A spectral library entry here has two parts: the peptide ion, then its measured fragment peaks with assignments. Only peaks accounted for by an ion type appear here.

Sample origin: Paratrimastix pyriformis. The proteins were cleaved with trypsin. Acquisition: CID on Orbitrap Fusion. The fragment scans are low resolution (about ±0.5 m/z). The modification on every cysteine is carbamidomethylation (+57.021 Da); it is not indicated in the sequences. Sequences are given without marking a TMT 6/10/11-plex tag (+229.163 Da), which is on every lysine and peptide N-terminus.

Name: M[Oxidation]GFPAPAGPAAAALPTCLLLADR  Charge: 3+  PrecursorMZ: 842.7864
361.3 3 y3
474.3 5 y4
571.9 14 b10^2
607.5 41 b11^2
643.1 63 b12^2
678.6 100 b13^2
735.1 54 b14^2
749.5 12 b5
750.5 4 b5 13C
777.0 5 y15^2
834.1 2 b16^2
917.6 4 b7
970.8 4 b18^2
974.6 7 b8
975.6 4 b8 13C
1027.5 10 b19^2
1058.6 65 y9
1059.6 44 y9 13C
1171.8 18 y10
1172.8 8 y10 13C
1242.8 6 y11
1243.7 5 y11 13C
1314.0 3 y12
1314.8 3 y12 13C
1468.9 6 b14
1470.0 5 b14 13C
Reliability: very high